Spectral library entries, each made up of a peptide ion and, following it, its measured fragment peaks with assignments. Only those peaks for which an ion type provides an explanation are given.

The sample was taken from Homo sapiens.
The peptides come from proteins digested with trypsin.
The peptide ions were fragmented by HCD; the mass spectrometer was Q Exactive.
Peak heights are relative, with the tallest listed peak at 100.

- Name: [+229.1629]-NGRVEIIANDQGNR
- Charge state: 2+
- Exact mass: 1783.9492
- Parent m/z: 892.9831
mass/charge, relative abundance, Ion
474.243, 100.0, y4
884.472, 80.1, p-17^2+
1311.726, 71.2, b10
175.119, 30.2, y1
656.366, 19.9, b10^2+
457.216, 19.8, y4-17
768.422, 18.7, b5-17
881.507, 18.6, b6-17
456.233, 17.2, y4-18
785.449, 15.4, b5
230.171, 13.8, intact tag
1228.634, 13.2, y11
1000.518, 12.3, y9
1610.840, 12.1, b13
883.981, 11.9, p-18^2+
994.594, 11.6, b7-17
1294.706, 11.3, b10-17
540.311, 10.9, b3-17
557.337, 10.5, b3
344.214, 9.3, b1
1196.705, 7.7, b9
748.907, 7.1, b12^2+
1129.564, 6.8, y10
272.135, 6.5, y2-17
158.093, 6.4, y1-17
757.454, 6.4, a5
774.354, 6.2, y7
1011.618, 6.2, b7
346.184, 5.6, y3
639.381, 5.5, b4-17
805.926, 5.4, b13^2+
898.536, 5.2, b6
506.313, 4.6, b7^2+
316.219, 4.5, a1
983.623, 4.4, a7
647.859, 4.4, b10-17^2+
589.271, 2.6, y5
1168.705, 2.6, a9
598.855, 2.6, b9^2+
329.157, 2.4, y3-17
$$$$
Posterior probability: 0.99

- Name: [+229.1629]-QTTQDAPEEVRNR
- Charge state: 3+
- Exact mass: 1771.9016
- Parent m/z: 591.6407
mass/charge, relative abundance, Ion
485.757, 100.0, y8^2+
803.410, 82.2, b5
230.170, 44.1, intact tag
882.444, 34.5, y7-17
358.229, 34.3, b1
450.238, 33.5, y7^2+
175.119, 29.5, y1
272.669, 29.4, y4^2+
560.325, 28.6, b3
459.277, 27.5, b2
441.725, 20.4, y7-17^2+
337.191, 17.2, y5^2+
899.469, 17.1, y7
227.103, 15.3, int. PE
656.347, 14.4, y5-17
330.234, 13.7, a1
527.305, 12.1, y4-17
688.385, 11.5, b4
542.314, 11.3, b3-18
289.162, 11.0, y2
708.340, 10.9, y12^2+
802.409, 10.8, y6
970.507, 10.2, y8
272.135, 10.1, y2-17
874.448, 6.3, b6
199.108, 6.1, int. PE-28
544.329, 5.5, y4
356.145, 5.2, int. PEE
477.243, 5.1, y8-17^2+
328.185, 5.1, y5-18^2+
158.092, 4.9, y1-17
953.481, 4.3, b7-18
169.097, 4.2, int. AP
673.376, 4.0, y5
543.270, 4.0, y9^2+
954.471, 4.0, b7-17
1068.503, 3.9, y9-17
244.093, 3.8, int. QD
$$$$
Posterior probability: 0.99